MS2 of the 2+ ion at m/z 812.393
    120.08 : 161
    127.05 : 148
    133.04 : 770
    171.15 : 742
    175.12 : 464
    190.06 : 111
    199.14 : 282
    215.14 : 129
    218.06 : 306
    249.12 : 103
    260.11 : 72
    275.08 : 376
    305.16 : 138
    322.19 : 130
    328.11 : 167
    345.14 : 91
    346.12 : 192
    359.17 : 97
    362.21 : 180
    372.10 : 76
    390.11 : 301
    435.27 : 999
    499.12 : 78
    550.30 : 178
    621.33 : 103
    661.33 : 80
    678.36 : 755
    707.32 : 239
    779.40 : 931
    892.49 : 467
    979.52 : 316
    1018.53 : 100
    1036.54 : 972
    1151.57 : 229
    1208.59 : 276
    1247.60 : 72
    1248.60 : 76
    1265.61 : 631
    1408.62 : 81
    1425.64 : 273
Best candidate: VVC(cam)GGDGSLTGADLFR (99%)
Mods: carbamidomethylation on C3
Theoretical neutral mass: 1622.7723 Da
Intensity explained: 90%
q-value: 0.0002
Source protein: ATP-dependent 6-phosphofructokinase subunit alpha (PFK1, P16861)
Location: 304-319
Species: Saccharomyces cerevisiae
Measured neutral mass: 1622.771 Da
Assignments:
    120.08 : 161 "F immonium"
    127.05 : 148 "n/a"
    133.04 : 770 "C(cam) immonium"
    171.15 : 742 "a_2+"
    175.12 : 464 "y_1+"
    190.06 : 111 "internal C(cam)G-CO"
    199.14 : 282 "b_2+"
    215.14 : 129 "internal LT"
    218.06 : 306 "internal C(cam)G"
    249.12 : 103 "n/a"
    260.11 : 72 "internal VC(cam)"
    275.08 : 376 "internal C(cam)GG"
    305.16 : 138 "y_2-NH3+"
    322.19 : 130 "y_2+"
    328.11 : 167 "n/a"
    345.14 : 91 "internal TGAD"
    346.12 : 192 "n/a"
    359.17 : 97 "b_3+"
    362.21 : 180 "n/a"
    372.10 : 76 "n/a"
    390.11 : 301 "internal C(cam)GGD"
    435.27 : 999 "y_3+"
    499.12 : 78 "n/a"
    550.30 : 178 "y_4+"
    621.33 : 103 "y_5+"
    661.33 : 80 "y_6-NH3+"
    678.36 : 755 "y_6+"
    707.32 : 239 "n/a"
    779.40 : 931 "y_7+"
    892.49 : 467 "y_8+"
    979.52 : 316 "y_9+"
    1018.53 : 100 "y_10-H2O+"
    1036.54 : 972 "y_10+"
    1151.57 : 229 "y_11+"
    1208.59 : 276 "y_12+"
    1247.60 : 72 "y_13-H2O+"
    1248.60 : 76 "y_13-H2O+ M+1"
    1265.61 : 631 "y_13+"
    1408.62 : 81 "y_14-NH3+"
    1425.64 : 273 "y_14+"

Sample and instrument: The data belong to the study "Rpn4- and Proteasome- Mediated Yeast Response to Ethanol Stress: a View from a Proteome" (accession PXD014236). The sample was taken from Saccharomyces cerevisiae. Sample conditions: medium: YPD. Digest: trypsin. For these measurements the instrument was Q Exactive HF.